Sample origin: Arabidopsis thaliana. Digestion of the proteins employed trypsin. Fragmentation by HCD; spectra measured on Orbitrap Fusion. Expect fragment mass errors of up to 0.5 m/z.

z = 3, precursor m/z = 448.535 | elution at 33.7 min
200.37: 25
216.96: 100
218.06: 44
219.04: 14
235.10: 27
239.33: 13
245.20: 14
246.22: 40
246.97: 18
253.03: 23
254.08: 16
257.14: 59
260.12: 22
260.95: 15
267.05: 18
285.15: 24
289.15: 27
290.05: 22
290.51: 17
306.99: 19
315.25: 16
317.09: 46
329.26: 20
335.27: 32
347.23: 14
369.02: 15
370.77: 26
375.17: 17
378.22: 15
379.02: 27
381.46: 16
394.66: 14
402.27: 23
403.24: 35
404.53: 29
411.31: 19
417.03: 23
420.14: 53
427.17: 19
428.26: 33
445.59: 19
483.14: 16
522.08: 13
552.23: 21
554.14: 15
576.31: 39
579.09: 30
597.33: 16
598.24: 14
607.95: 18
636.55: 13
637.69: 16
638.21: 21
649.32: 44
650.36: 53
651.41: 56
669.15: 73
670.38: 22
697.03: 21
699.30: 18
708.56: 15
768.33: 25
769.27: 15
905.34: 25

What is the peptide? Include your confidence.
ADDHDDVMQGIK (99%)

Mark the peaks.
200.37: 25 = unassigned
216.96: 100 = unassigned
218.06: 44 = unassigned
219.04: 14 = unassigned
235.10: 27 = unassigned
239.33: 13 = unassigned
245.20: 14 = unassigned
246.22: 40 = unassigned
246.97: 18 = unassigned
253.03: 23 = unassigned
254.08: 16 = unassigned
257.14: 59 = unassigned
260.12: 22 = y2
260.95: 15 = unassigned
267.05: 18 = unassigned
285.15: 24 = unassigned
289.15: 27 = unassigned
290.05: 22 = unassigned
290.51: 17 = unassigned
306.99: 19 = unassigned
315.25: 16 = unassigned
317.09: 46 = y3
329.26: 20 = unassigned
335.27: 32 = b6^2
347.23: 14 = unassigned
369.02: 15 = unassigned
370.77: 26 = unassigned
375.17: 17 = unassigned
378.22: 15 = unassigned
379.02: 27 = unassigned
381.46: 16 = unassigned
394.66: 14 = unassigned
402.27: 23 = unassigned
403.24: 35 = unassigned
404.53: 29 = unassigned
411.31: 19 = unassigned
417.03: 23 = unassigned
420.14: 53 = unassigned
427.17: 19 = unassigned
428.26: 33 = unassigned
445.59: 19 = unassigned
483.14: 16 = unassigned
522.08: 13 = unassigned
552.23: 21 = unassigned
554.14: 15 = b5
576.31: 39 = y5
579.09: 30 = unassigned
597.33: 16 = unassigned
598.24: 14 = unassigned
607.95: 18 = unassigned
636.55: 13 = unassigned
637.69: 16 = unassigned
638.21: 21 = unassigned
649.32: 44 = unassigned
650.36: 53 = unassigned
651.41: 56 = unassigned
669.15: 73 = b6
670.38: 22 = unassigned
697.03: 21 = unassigned
699.30: 18 = unassigned
708.56: 15 = unassigned
768.33: 25 = b7
769.27: 15 = b7+i
905.34: 25 = y8

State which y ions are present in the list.
y2, y3, y5 and y8.